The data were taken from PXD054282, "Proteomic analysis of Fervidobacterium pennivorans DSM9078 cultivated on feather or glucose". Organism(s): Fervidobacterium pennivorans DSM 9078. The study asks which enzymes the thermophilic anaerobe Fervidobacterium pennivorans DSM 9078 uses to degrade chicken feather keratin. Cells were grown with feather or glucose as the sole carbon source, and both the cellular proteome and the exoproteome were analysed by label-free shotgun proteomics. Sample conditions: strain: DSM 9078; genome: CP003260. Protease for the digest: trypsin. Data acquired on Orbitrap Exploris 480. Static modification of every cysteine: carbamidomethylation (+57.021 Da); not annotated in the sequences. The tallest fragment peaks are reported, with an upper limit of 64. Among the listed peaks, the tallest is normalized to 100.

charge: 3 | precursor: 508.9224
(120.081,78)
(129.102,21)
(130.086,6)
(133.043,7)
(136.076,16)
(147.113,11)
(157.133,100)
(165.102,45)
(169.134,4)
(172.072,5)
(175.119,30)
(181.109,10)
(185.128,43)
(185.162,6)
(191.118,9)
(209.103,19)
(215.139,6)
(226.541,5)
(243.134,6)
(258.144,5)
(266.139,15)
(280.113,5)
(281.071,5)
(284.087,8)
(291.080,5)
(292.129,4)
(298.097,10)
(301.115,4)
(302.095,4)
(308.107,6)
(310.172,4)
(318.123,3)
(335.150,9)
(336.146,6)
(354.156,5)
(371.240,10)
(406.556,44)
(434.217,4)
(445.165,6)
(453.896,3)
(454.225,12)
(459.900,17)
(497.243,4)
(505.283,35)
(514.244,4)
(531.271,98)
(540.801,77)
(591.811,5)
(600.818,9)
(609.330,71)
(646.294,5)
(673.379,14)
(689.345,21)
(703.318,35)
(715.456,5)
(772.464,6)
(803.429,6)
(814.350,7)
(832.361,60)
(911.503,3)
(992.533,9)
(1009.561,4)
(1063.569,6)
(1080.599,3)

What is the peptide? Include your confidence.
{"FCHAGYVYRPVR": 0.99}

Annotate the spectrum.
y1 at 175.12; y3 at 371.24; y8 at 1009.56; y8++ at 505.28; y9 at 1080.60; y9++ at 540.80; y10++ at 609.33; y10+++ at 406.56; y11++ at 689.35; y11+++ at 459.90; b2 at 308.11; b3 at 445.17; y5-NH3 at 673.38; y8-NH3 at 992.53; y9-NH3 at 1063.57; y10-NH3++ at 600.82; a2 at 280.11; internal AGY at 292.13; immonium F at 120.08; immonium C(cam) at 133.04; immonium Y at 136.08
Further peaks fit a co-eluting peptide: ALEGDPVCR, 2+, precursor 508.74. Ions: b2 at 185.13; y2 at 335.15; y3 at 434.22; y4 at 531.27; y5 at 646.29; y6 at 703.32; y7 at 832.36